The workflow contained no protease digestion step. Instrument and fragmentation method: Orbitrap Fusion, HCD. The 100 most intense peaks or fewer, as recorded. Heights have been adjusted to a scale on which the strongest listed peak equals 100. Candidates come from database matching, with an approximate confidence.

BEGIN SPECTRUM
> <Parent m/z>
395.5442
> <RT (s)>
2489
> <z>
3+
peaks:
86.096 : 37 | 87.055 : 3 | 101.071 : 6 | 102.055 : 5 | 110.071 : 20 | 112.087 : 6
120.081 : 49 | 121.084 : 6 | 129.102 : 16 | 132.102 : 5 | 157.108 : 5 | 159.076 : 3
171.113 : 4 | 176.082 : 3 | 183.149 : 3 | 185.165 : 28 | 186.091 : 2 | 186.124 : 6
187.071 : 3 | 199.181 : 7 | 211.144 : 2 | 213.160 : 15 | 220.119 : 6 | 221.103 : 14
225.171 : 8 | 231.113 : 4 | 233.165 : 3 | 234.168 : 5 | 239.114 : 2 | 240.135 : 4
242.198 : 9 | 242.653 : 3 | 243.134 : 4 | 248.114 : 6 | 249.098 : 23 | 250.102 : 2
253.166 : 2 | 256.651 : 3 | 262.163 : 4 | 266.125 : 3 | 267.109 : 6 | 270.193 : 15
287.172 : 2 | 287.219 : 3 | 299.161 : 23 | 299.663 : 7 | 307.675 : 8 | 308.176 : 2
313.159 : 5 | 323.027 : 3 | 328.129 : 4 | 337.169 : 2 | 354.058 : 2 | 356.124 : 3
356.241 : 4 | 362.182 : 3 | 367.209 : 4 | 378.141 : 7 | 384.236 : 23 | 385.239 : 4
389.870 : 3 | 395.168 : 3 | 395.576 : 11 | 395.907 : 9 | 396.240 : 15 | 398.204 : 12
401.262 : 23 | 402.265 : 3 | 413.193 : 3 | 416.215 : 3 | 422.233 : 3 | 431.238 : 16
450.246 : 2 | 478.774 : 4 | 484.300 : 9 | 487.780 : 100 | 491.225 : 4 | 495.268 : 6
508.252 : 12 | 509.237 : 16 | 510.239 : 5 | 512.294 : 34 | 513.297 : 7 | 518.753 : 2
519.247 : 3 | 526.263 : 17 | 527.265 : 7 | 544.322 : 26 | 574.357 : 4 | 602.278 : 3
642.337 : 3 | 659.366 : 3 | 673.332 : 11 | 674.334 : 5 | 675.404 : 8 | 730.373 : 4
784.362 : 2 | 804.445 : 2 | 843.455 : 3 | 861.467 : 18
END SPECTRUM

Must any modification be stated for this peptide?
Negative.

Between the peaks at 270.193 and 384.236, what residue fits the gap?
The gap comes to 114.043. The residue that fits is asparagine (N), residue mass 114.043.

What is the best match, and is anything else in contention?
RLNQFQHEL
How sure: almost certain, 99%

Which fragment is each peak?
m/z 132.10: y1
m/z 398.20: y3
m/z 526.26: y4
m/z 673.33: y5
m/z 337.17: y5^2
m/z 270.19: b2
m/z 384.24: b3
m/z 512.29: b4
m/z 256.65: b4^2
m/z 659.37: b5
m/z 243.13: y2-H2O
m/z 508.25: y4-H2O
m/z 509.24: y4-NH3
m/z 784.36: y6-NH3
m/z 253.17: b2-NH3
m/z 367.21: b3-NH3
m/z 495.27: b4-NH3
m/z 642.34: b5-NH3
m/z 518.75: b8-NH3^2
m/z 242.20: a2
m/z 356.24: a3
m/z 484.30: a4
m/z 389.87: precursor-NH3^3
m/z 395.17: internal QHE
m/z 413.19: internal FQH
m/z 86.10: imm L/I
m/z 87.06: imm N
m/z 101.07: imm Q
m/z 102.06: imm E
m/z 110.07: imm H
m/z 112.09: imm R-NH3
m/z 120.08: imm F
m/z 121.08: imm F 13C
m/z 385.24: b3 13C
m/z 510.24: y4-NH3 13C
m/z 513.30: b4 13C
m/z 527.27: y4 13C
m/z 674.33: y5 13C
Likely interfering peptide: VLLGETGKEKL/3 at m/z 396.24, with b2 213.16, y5 574.36, y6 675.40, y7 804.45, y8 861.47